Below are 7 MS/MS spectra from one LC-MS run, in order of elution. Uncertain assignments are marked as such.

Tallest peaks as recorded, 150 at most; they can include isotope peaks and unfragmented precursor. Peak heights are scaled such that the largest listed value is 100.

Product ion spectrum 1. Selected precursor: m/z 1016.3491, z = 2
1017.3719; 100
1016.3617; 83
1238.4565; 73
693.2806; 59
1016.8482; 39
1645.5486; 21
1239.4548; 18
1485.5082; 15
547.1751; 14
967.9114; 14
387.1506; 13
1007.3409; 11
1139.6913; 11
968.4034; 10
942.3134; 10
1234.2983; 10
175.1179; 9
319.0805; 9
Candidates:
1) M(+15.99)THC(+57.02)C(+57.02)SPC(+57.02)C(+57.02)QPTC(+57.02)C(+57.02)R with an M+1 precursor 0.85
Modified residues: oxidation on M1, carbamidomethylation on C4, carbamidomethylation on C5, carbamidomethylation on C8, carbamidomethylation on C9, carbamidomethylation on C13 and carbamidomethylation on C14
Precursor neutral mass: 2030.684 Da (M+1 peak)
Assignments:
175.1179	y_1
693.2806	y_5
1238.4565	y_9
1485.5082	y_11
1645.5486	y_12
942.3134	y_14++
1007.3409	precursor-NH3++
1239.4548	y_9 13C

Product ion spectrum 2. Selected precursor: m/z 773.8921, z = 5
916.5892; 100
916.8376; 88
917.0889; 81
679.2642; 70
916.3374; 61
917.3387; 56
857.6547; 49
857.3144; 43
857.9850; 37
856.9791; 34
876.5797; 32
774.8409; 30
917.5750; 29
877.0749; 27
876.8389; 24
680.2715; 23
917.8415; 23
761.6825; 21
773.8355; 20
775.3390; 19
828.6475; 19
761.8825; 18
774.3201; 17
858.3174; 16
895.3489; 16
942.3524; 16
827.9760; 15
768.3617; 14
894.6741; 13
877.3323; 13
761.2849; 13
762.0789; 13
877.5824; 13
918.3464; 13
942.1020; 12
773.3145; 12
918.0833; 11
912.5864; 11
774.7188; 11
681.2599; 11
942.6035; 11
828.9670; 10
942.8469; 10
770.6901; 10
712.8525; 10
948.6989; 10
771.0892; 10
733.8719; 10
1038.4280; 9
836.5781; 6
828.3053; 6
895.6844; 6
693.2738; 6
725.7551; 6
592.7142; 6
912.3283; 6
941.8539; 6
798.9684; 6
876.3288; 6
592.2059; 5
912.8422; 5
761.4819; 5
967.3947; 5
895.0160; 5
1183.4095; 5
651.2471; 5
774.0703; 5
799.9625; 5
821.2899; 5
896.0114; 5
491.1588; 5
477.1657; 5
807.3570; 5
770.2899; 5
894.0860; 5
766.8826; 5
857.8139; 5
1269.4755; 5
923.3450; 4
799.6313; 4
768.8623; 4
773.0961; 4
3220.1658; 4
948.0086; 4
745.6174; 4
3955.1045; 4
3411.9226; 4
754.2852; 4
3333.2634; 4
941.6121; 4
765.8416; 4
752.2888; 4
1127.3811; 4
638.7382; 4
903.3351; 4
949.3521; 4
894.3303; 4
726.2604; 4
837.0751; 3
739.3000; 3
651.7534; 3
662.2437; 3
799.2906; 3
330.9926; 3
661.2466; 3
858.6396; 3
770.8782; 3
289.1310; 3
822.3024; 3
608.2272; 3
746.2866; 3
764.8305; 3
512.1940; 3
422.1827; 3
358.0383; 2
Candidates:
1) TTC(+57.02)C(+57.02)RPSC(+57.02)C(+57.02)ISSC(+57.02)C(+57.02)RPSC(+57.02)C(+57.02)ISSC(+57.02)C(+57.02)KPSC(+57.02)C(+57.02)R with an M+1 precursor 0.90
Modified residues: carbamidomethylation on C3, carbamidomethylation on C4, carbamidomethylation on C8, carbamidomethylation on C9, carbamidomethylation on C13, carbamidomethylation on C14, carbamidomethylation on C18, carbamidomethylation on C19, carbamidomethylation on C23, carbamidomethylation on C24, carbamidomethylation on C28 and carbamidomethylation on C29
Precursor neutral mass: 3864.424 Da (M+1 peak)
Assignments:
807.3570	y_6
967.3947	y_7
651.2471	y_10++
745.6174	y_17+++
798.9684	y_18+++
827.9760	y_19+++
856.9791	y_20+++
894.6741	y_21+++
948.0086	y_22+++
679.2642	b_5
512.1940	b_8++
1183.4095	b_9
592.2059	b_9++
477.1657	y_3-H2O
661.2466	b_5-H2O
662.2437	b_5-NH3
770.2899	precursor-NH3^5
651.7534	y_10++ 13C
680.2715	b_5 13C
828.3053	y_19+++ 13C
857.3144	y_20+++ 13C
857.6547	y_20+++ 13C2
857.9850	y_20+++ 13C3
895.0160	y_21+++ 13C
895.3489	y_21+++ 13C2
895.6844	y_21+++ 13C3

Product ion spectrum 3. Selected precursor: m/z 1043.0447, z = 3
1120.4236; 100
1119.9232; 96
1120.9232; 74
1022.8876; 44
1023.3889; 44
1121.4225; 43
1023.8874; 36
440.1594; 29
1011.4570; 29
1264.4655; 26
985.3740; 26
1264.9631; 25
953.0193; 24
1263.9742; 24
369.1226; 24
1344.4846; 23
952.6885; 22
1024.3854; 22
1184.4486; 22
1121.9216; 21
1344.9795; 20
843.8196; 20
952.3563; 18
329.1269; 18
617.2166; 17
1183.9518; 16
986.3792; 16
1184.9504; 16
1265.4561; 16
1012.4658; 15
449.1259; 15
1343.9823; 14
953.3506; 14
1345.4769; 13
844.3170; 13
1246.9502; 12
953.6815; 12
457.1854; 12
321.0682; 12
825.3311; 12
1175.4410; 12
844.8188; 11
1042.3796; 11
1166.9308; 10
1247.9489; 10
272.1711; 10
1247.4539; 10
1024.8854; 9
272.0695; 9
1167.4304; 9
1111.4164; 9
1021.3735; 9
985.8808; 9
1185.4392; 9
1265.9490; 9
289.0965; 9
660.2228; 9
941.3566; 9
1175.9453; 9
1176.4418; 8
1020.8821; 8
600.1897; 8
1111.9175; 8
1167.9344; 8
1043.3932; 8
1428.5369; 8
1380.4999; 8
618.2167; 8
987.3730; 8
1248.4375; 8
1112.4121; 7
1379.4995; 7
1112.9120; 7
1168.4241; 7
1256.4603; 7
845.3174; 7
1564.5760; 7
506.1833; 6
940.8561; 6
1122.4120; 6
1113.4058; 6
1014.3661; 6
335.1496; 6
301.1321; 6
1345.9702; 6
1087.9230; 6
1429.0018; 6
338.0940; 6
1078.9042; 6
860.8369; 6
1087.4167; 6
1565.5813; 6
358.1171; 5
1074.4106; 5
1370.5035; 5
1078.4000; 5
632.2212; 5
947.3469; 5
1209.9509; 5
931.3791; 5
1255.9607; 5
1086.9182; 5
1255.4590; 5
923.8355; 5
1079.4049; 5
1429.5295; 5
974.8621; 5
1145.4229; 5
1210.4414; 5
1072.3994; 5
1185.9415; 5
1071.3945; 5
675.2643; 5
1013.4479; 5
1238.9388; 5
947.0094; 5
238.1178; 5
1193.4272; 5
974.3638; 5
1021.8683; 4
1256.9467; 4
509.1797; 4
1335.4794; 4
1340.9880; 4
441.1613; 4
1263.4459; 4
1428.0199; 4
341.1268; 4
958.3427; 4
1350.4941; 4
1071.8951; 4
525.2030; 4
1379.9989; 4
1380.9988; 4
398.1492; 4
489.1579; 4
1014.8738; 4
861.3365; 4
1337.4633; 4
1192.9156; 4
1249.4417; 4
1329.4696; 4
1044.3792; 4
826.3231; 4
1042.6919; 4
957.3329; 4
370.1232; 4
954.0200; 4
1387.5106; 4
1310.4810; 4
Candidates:
1) C(+57.02)C(+57.02)QSVC(+57.02)C(+57.02)QPTC(+57.02)C(+57.02)RPQC(+57.02)C(+57.02)QTTC(+57.02)C(+57.02)R 0.99
Modified residues: carbamidomethylation on C1, carbamidomethylation on C2, carbamidomethylation on C6, carbamidomethylation on C7, carbamidomethylation on C11, carbamidomethylation on C12, carbamidomethylation on C16, carbamidomethylation on C17, carbamidomethylation on C21 and carbamidomethylation on C22
Precursor neutral mass: 3126.112 Da
Peptide ends: one end was not made by the enzyme
Assignments:
335.1496	y_2
825.3311	y_6
985.3740	y_7
1370.5035	y_10
843.8196	y_12++
923.8355	y_13++
974.3638	y_14++
1022.8876	y_15++
1086.9182	y_16++
1166.9308	y_17++
1246.9502	y_18++
321.0682	b_2
449.1259	b_3
1014.3661	y_15-NH3++
1078.4000	y_16-NH3++
617.2166	b_5-H2O
1263.4459	b_10-H2O
675.2643	int(PTC(+57.02)C(+57.02)R)
618.2167	b_5-H2O 13C
844.3170	y_12++ 13C
844.8188	y_12++ 13C2
845.3174	y_12++ 13C3
974.8621	y_14++ 13C
986.3792	y_7 13C
1014.8738	y_15-NH3++ 13C
1023.3889	y_15++ 13C
1023.8874	y_15++ 13C2
1024.3854	y_15++ 13C3
1078.9042	y_16-NH3++ 13C
1079.4049	y_16-NH3++ 13C2
1087.4167	y_16++ 13C
1087.9230	y_16++ 13C2
1167.4304	y_17++ 13C
1167.9344	y_17++ 13C2
1247.4539	y_18++ 13C
1247.9489	y_18++ 13C2

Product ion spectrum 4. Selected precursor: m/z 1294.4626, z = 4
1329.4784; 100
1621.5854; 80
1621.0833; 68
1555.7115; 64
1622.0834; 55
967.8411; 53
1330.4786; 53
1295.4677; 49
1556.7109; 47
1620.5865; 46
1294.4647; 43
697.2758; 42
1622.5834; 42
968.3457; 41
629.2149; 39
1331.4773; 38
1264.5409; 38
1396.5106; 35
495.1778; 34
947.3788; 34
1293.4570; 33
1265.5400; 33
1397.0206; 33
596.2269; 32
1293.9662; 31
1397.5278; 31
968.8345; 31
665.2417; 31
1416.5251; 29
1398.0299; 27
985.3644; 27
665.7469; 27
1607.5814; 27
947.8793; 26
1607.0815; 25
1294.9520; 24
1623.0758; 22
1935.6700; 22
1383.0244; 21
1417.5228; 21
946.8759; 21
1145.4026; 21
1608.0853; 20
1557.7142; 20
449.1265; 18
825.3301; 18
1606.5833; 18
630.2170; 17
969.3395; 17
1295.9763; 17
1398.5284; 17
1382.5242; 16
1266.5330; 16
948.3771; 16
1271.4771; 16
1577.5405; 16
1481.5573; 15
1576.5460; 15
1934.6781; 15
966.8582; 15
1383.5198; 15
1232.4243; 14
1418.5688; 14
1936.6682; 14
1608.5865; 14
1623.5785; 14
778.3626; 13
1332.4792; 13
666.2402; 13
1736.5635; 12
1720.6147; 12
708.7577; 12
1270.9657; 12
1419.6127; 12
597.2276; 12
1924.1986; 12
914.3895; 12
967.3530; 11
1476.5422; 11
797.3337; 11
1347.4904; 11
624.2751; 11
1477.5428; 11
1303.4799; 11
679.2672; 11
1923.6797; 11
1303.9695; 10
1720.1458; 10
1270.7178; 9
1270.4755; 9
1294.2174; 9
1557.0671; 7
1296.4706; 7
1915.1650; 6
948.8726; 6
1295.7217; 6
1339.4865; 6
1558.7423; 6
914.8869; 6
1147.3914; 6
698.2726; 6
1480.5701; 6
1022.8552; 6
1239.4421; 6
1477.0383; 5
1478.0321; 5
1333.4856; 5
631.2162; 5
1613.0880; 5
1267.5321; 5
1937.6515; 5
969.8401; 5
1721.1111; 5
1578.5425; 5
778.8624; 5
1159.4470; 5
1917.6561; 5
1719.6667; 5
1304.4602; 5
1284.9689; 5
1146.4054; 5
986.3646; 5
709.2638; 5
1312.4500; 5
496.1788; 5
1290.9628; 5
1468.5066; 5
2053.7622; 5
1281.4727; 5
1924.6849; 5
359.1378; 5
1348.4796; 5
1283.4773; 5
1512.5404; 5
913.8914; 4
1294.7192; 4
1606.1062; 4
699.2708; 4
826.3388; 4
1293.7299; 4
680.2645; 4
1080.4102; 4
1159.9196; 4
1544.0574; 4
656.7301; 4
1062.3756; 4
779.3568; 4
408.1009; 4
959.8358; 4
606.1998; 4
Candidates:
1) TTC(+57.02)C(+57.02)RPSC(+57.02)C(+57.02)VSSC(+57.02)C(+57.02)RPQC(+57.02)C(+57.02)QSVC(+57.02)C(+57.02)QPTC(+57.02)C(+57.02)SPSC(+57.02)C(+57.02)QTTC(+57.02)C(+57.02)R with an M+1 precursor 0.90
Modified residues: carbamidomethylation on C3, carbamidomethylation on C4, carbamidomethylation on C8, carbamidomethylation on C9, carbamidomethylation on C13, carbamidomethylation on C14, carbamidomethylation on C18, carbamidomethylation on C19, carbamidomethylation on C23, carbamidomethylation on C24, carbamidomethylation on C28, carbamidomethylation on C29, carbamidomethylation on C33, carbamidomethylation on C34, carbamidomethylation on C38 and carbamidomethylation on C39
Precursor neutral mass: 5173.821 Da (M+1 peak)
Assignments:
495.1778	y_3
596.2269	y_4
697.2758	y_5
825.3301	y_6
985.3644	y_7
1145.4026	y_8
1232.4243	y_9
1329.4784	y_10
665.2417	y_10++
1416.5251	y_11
708.7577	y_11++
1576.5460	y_12
1736.5635	y_13
1934.6781	y_15
967.8411	y_15++
1284.9689	y_20++
679.2672	b_5
966.8582	b_15++
1159.4470	b_18++
1239.4421	b_19++
1303.4799	b_20++
1396.5106	b_22++
1476.5422	b_23++
1620.5865	b_25++
1719.6667	b_27++
1312.4500	y_10-NH3
656.7301	y_10-NH3++
1917.6561	y_15-NH3
1022.8552	y_16-H2O++
1294.2174	precursor++++
359.1378	int(PTC(+57.02))
408.1009	int(SC(+57.02)C(+57.02))
449.1265	int(QC(+57.02)C(+57.02))
606.1998	int(PTC(+57.02)C(+57.02)S)
496.1788	y_3 13C
597.2276	y_4 13C
665.7469	y_10++ 13C
680.2645	b_5 13C
698.2726	y_5 13C
699.2708	y_5 13C2
709.2638	y_11++ 13C
826.3388	y_6 13C
967.3530	b_15++ 13C
968.3457	y_15++ 13C
986.3646	y_7 13C
1146.4054	y_8 13C
1294.4647	precursor++++ 13C
1294.7192	precursor++++ 13C2
1330.4786	y_10 13C
1331.4773	y_10 13C2
1332.4792	y_10 13C3
1397.0206	b_22++ 13C
1397.5278	b_22++ 13C2
1398.0299	b_22++ 13C3
1417.5228	y_11 13C
1477.0383	b_23++ 13C
1477.5428	b_23++ 13C2
1478.0321	b_23++ 13C3
1577.5405	y_12 13C
1578.5425	y_12 13C2
1621.0833	b_25++ 13C
1621.5854	b_25++ 13C2
1622.0834	b_25++ 13C3
1935.6700	y_15 13C
1936.6682	y_15 13C2

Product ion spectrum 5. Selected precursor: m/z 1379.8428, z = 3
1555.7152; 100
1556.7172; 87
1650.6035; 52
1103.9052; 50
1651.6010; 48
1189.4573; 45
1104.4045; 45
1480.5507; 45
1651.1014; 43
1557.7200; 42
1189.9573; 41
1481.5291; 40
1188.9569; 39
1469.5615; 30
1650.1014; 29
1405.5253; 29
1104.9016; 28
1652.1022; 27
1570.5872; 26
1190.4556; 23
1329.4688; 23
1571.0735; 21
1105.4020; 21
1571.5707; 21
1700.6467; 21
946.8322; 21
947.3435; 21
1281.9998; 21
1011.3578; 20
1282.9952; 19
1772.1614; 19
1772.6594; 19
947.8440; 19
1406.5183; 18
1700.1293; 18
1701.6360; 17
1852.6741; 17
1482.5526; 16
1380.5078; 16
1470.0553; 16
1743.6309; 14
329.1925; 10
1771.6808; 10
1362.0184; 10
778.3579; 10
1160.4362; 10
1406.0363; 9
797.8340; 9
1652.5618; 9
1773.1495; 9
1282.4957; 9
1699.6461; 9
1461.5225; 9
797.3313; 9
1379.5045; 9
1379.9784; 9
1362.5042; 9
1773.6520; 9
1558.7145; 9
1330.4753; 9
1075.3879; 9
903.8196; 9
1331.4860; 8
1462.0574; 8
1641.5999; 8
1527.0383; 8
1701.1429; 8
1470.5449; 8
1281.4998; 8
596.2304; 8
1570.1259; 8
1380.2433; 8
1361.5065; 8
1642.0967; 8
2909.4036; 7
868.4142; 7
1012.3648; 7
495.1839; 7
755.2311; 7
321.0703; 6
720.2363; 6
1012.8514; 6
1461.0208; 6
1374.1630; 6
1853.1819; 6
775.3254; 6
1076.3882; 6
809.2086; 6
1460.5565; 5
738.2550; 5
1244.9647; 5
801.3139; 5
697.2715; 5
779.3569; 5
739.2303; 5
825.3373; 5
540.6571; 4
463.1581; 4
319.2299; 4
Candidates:
1) VSSC(+57.02)C(+57.02)GSVC(+57.02)SDQSC(+57.02)GQGLGQESC(+57.02)C(+57.02)RPSC(+57.02)C(+57.02)QTTC(+57.02)C(+57.02)R with an M+2 precursor 0.75
2) VSSC(+57.02)C(+57.02)GSVC(+57.02)SDQSC(+57.02)GQ(+0.98)GLGQESC(+57.02)C(+57.02)RPSC(+57.02)C(+57.02)QTTC(+57.02)C(+57.02)R with an M+1 precursor 0.10
Either deamidation, or the instrument picked a heavier isotope.
Precursor neutral mass: 4136.507 Da (M+2 peak)
Assignments, taking the likeliest candidate:
495.1839	y_3
596.2304	y_4
697.2715	y_5
825.3373	y_6
1329.4688	y_10
946.8322	y_14++
1011.3578	y_15++
1075.3879	y_16++
1103.9052	y_17++
1160.4362	y_18++
1188.9569	y_19++
1281.4998	y_21++
1361.5065	y_22++
1650.1014	y_27++
1699.6461	y_28++
1771.6808	y_30++
738.2550	b_7
1460.5565	y_24-NH3++
1641.5999	y_27-NH3++
720.2363	b_7-H2O
1104.4045	y_17++ 13C
1104.9016	y_17++ 13C2
1105.4020	y_17++ 13C3
1189.4573	y_19++ 13C
1189.9573	y_19++ 13C2
1190.4556	y_19++ 13C3
1281.9998	y_21++ 13C
1282.4957	y_21++ 13C2
1282.9952	y_21++ 13C3
1330.4753	y_10 13C
1331.4860	y_10 13C2
1362.0184	y_22++ 13C
1642.0967	y_27-NH3++ 13C
1650.6035	y_27++ 13C
1651.1014	y_27++ 13C2
1651.6010	y_27++ 13C3

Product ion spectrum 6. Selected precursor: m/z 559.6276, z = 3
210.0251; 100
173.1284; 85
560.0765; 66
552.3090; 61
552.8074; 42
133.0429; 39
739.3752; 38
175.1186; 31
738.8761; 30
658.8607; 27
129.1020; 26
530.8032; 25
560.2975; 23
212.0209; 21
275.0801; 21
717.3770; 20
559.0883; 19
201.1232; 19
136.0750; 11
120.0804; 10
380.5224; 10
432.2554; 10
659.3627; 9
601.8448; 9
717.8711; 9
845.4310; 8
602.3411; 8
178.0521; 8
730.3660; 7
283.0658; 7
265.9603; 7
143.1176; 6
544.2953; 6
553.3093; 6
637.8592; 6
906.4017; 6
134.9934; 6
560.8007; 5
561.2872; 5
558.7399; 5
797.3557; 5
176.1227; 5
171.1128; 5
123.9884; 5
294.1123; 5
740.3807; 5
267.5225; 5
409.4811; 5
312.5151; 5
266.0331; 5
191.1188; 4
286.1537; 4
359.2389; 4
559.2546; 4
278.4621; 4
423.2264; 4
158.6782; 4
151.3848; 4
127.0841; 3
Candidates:
1) SLC(+57.02)NVGFGR(+0.98)PRVASR 0.20
2) SLC(+57.02)NVGFGRPR(+0.98)VASR 0.15
Localization is not certain.
Precursor neutral mass: 1675.861 Da
Assignments, taking the likeliest candidate:
175.1186	y_1
432.2554	y_4
552.3090	y_10++
601.8448	y_11++
658.8607	y_12++
738.8761	y_13++
201.1232	b_2
730.3660	y_13-NH3++
173.1284	a_2
120.0804	imm(F)
133.0429	imm(C(cam))
176.1227	y_1 13C
552.8074	y_10++ 13C
553.3093	y_10++ 13C2
602.3411	y_11++ 13C
659.3627	y_12++ 13C
739.3752	y_13++ 13C

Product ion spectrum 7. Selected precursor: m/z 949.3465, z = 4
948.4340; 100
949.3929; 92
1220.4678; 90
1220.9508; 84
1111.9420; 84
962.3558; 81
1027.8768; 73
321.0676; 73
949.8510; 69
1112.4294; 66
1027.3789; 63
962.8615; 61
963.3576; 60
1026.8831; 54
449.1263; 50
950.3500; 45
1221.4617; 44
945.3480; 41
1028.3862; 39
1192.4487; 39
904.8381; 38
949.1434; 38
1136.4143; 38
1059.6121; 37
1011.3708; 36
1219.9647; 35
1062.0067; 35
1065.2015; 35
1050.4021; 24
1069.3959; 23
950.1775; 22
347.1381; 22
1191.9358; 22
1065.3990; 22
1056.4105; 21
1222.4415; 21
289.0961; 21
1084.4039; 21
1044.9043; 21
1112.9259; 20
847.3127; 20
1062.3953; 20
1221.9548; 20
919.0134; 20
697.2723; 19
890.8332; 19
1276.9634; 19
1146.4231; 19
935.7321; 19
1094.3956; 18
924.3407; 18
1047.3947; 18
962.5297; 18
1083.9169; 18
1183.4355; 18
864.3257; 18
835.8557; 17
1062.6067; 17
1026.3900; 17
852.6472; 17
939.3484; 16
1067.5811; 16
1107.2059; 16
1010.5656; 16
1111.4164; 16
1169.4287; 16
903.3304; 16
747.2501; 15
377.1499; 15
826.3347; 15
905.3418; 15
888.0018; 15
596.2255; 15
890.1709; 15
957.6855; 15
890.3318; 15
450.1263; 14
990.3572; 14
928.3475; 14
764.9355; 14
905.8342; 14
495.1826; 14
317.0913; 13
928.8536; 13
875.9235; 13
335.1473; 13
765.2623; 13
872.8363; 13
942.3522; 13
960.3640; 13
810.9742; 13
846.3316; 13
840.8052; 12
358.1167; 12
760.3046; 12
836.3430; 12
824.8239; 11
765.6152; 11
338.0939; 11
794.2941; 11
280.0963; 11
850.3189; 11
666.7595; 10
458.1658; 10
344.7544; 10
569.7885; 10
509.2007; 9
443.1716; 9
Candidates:
1) VNSC(+57.02)C(+57.02)GSVC(+57.02)SDQ(+0.98)GC(+57.02)GLEN(+0.98)C(+57.02)C(+57.02)RPSYC(+57.02)QTTC(+57.02)C(+57.02)R 0.45
2) VNSC(+57.02)C(+57.02)GSVC(+57.02)SDQGC(+57.02)GLEN(+0.98)C(+57.02)C(+57.02)RPSYC(+57.02)QTTC(+57.02)C(+57.02)R with an M+1 precursor 0.25
3) VN(+0.98)SC(+57.02)C(+57.02)GSVC(+57.02)SDQGC(+57.02)GLEN(+0.98)C(+57.02)C(+57.02)RPSYC(+57.02)QTTC(+57.02)C(+57.02)R 0.05
Precursor neutral mass: 3793.357 Da
Assignments, taking the likeliest candidate:
335.1473	y_2
495.1826	y_3
596.2255	y_4
697.2723	y_5
666.7595	y_10++
824.8239	y_12++
904.8381	y_13++
962.3558	y_14++
1026.8831	y_15++
1111.9420	y_17++
1191.9358	y_18++
1220.4678	y_19++
924.3407	y_22+++
864.3257	b_8
1111.4164	b_10
1183.4355	y_18-NH3++
443.1716	b_4-H2O
747.2501	b_7-H2O
846.3316	b_8-H2O
847.3127	b_8-NH3
836.3430	a_8
347.1381	int(SVC(+57.02))
905.3418	y_13++ 13C
962.8615	y_14++ 13C
963.3576	y_14++ 13C2
1027.3789	y_15++ 13C
1027.8768	y_15++ 13C2
1028.3862	y_15++ 13C3

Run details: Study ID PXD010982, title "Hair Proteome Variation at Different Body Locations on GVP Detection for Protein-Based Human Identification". Species: Homo sapiens. Sample details: material: hair. The proteins underwent trypsin digestion. Peptides were fragmented with HCD and the spectra were recorded on Q Exactive.